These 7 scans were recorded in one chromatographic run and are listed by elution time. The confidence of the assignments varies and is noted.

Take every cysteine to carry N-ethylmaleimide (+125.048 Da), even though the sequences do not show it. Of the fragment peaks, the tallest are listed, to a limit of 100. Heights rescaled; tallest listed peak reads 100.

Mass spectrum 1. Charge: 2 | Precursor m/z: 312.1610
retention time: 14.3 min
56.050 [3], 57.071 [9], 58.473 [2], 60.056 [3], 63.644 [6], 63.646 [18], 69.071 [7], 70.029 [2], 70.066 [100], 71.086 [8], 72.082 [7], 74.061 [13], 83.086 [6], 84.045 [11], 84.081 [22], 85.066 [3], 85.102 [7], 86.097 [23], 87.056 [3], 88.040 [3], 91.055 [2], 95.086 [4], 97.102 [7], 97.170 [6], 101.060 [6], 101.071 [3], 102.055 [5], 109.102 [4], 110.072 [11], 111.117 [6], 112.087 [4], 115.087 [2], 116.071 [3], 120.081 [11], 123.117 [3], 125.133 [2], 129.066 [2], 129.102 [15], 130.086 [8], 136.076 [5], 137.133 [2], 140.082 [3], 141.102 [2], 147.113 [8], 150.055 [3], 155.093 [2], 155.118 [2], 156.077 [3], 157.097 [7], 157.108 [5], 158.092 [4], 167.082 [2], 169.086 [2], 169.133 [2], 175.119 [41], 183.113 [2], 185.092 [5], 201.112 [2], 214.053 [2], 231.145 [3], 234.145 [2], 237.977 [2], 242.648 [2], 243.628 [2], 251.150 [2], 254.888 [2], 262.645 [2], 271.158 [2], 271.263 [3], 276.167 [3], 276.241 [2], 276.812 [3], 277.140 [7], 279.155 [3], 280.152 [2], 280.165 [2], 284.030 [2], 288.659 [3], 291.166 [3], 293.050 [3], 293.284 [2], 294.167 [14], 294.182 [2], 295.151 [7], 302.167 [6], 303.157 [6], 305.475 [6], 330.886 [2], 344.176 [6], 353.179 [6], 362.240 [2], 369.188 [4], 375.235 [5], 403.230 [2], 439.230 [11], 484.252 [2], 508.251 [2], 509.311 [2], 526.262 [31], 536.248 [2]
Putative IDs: unassigned

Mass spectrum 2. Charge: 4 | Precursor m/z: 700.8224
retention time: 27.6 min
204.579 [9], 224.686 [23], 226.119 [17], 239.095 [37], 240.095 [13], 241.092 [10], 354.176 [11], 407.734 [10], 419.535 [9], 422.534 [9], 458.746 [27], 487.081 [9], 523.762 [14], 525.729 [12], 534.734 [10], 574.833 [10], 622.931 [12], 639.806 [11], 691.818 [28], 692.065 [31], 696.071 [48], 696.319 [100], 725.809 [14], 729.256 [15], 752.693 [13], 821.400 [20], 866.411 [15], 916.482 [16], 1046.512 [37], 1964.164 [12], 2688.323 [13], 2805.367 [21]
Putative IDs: not identified

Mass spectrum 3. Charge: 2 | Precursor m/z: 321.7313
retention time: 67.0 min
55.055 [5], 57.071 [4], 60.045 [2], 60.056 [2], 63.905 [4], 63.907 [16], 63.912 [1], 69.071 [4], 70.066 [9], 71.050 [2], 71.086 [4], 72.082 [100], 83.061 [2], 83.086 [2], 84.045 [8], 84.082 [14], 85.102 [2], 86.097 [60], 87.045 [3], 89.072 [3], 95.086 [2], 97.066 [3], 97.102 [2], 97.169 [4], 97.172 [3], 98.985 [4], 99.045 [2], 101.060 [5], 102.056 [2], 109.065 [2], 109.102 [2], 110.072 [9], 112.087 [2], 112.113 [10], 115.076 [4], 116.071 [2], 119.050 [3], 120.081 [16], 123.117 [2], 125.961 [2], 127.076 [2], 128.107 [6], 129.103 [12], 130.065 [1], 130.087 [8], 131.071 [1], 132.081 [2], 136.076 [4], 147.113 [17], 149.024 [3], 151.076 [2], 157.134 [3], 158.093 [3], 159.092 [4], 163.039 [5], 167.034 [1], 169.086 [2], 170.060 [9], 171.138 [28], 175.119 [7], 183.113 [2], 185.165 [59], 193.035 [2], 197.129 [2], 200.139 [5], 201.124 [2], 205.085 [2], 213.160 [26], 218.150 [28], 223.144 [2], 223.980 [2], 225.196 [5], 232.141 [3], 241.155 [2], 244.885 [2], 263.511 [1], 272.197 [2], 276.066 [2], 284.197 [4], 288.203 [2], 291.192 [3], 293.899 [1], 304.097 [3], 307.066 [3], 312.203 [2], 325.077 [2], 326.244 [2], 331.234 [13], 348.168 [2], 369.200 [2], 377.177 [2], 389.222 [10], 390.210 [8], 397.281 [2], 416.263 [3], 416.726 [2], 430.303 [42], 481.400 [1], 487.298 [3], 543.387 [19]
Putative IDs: no peptide assigned

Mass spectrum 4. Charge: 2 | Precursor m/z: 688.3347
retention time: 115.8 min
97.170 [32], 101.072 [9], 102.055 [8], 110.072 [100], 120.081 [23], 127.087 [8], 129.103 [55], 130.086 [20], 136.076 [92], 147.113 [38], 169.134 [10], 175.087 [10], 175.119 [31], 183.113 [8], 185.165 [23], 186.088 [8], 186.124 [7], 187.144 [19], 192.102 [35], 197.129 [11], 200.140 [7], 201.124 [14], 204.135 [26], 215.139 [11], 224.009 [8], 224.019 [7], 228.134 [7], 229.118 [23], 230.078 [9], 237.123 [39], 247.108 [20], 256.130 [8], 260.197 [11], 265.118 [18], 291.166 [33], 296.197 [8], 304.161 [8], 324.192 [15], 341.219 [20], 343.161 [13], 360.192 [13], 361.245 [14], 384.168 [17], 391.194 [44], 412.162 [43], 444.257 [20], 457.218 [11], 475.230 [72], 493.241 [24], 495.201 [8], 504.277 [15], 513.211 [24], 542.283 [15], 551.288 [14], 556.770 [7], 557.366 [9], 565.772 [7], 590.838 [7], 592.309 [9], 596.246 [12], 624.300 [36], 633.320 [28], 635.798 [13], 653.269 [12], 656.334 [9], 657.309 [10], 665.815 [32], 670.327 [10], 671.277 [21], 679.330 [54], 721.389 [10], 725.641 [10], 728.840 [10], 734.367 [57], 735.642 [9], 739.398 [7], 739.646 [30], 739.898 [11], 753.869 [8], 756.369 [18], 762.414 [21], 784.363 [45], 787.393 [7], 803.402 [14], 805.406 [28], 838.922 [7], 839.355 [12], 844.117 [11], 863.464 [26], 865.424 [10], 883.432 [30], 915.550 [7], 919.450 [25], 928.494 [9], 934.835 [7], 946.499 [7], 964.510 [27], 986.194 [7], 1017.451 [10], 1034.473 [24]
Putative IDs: no reliable match
Part of the spectrum fits: QVIDNATEISER (2+), giving y1 175.119, b2 228.134, y2 304.161, b3 341.219, y3 391.194, y4 504.277, y5 633.320, y6 734.367, y7 805.406, y8 919.450, y9 1034.473

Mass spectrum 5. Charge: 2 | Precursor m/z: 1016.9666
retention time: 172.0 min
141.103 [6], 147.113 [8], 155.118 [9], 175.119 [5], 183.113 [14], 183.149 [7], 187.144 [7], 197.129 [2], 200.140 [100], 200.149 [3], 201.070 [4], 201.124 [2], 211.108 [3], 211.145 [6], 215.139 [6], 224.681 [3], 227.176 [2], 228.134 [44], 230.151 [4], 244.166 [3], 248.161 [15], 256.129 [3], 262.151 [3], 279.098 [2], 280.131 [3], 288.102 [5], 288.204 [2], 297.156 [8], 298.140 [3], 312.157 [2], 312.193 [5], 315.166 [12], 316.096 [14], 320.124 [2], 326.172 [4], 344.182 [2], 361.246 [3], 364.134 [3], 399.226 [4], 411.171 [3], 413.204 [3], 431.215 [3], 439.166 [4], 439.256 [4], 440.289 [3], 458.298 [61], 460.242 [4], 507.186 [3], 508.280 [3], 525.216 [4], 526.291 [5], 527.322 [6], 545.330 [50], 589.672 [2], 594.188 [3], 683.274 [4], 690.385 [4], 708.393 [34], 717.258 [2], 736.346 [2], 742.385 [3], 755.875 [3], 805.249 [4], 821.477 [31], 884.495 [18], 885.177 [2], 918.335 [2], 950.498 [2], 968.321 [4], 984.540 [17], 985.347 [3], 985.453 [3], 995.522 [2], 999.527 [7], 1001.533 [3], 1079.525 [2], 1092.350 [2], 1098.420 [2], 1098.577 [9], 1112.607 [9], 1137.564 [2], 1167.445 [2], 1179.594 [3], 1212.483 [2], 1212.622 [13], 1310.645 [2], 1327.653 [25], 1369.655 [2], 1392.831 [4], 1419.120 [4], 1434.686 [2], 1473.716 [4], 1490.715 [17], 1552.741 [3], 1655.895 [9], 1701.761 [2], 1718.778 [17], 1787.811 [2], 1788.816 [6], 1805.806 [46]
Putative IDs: no confident match

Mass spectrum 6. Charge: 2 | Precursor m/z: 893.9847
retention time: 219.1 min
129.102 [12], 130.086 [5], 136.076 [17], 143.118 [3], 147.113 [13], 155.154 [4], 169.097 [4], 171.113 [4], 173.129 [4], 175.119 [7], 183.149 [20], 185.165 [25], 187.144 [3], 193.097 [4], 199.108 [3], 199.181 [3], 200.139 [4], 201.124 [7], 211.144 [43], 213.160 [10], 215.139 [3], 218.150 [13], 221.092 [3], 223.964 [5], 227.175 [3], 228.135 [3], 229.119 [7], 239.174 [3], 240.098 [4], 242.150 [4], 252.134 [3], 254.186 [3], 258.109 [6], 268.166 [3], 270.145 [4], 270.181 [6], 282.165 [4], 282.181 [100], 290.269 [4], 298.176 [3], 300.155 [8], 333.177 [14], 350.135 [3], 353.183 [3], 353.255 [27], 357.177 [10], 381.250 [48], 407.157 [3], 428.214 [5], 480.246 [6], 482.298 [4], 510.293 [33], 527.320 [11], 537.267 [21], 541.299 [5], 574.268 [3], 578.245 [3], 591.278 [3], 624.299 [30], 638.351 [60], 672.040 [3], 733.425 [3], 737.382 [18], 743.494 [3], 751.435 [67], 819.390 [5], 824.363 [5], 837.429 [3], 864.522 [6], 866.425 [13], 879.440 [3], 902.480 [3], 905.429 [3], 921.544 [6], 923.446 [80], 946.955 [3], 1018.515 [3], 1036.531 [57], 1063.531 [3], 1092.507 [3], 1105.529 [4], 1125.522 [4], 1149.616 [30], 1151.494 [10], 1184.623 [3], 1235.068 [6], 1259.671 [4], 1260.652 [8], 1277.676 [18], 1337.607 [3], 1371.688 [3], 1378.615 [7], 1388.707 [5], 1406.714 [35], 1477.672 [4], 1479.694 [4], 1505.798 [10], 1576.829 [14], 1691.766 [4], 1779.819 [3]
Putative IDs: no confident match

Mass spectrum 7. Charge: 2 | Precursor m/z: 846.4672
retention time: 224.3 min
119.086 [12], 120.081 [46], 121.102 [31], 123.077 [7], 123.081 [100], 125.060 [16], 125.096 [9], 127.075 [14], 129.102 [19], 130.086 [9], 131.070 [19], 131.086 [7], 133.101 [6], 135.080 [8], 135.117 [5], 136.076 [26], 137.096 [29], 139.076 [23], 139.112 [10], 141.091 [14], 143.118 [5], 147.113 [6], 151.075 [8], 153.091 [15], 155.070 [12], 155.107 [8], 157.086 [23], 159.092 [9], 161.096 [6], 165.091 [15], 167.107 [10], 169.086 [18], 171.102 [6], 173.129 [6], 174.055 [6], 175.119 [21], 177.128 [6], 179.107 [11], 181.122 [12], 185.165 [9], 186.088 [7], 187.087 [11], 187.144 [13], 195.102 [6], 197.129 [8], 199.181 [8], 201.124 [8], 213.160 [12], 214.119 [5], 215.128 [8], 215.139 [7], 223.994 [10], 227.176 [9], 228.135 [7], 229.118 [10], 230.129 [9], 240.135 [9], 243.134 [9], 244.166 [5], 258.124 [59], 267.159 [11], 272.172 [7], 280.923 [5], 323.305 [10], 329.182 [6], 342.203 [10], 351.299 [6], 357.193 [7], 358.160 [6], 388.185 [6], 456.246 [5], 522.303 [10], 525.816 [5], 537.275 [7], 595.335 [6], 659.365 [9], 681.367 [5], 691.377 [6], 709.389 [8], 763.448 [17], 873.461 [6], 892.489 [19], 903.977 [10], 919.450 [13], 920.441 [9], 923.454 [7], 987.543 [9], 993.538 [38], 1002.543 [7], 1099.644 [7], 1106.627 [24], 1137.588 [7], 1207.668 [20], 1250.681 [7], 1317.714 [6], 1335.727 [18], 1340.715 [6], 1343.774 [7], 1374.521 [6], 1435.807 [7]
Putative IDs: unknown
Part of the spectrum fits: AWVQTLTELQAYIR (2+), giving y1 175.119, b2 258.124, b3 357.193, y4 522.303, y6 763.448, y7 892.489, y8 993.538, y9 1106.627, y10 1207.668, y11 1335.727

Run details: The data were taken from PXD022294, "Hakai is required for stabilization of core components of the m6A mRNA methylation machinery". The sample is from Drosophila melanogaster. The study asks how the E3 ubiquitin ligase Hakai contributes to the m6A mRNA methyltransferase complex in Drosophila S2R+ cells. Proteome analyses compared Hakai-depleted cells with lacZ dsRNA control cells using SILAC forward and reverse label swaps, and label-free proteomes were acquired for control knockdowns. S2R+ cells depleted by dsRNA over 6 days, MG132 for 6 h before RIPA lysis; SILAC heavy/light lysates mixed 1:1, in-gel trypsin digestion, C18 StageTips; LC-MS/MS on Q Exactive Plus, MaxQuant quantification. Experimental condition: strain: S2R+; material: cells; genotype: control knockdown (lacZ dsRNA). Proteins were proteolysed with trypsin. MS instrument: Q Exactive Plus | fragmentation: HCD.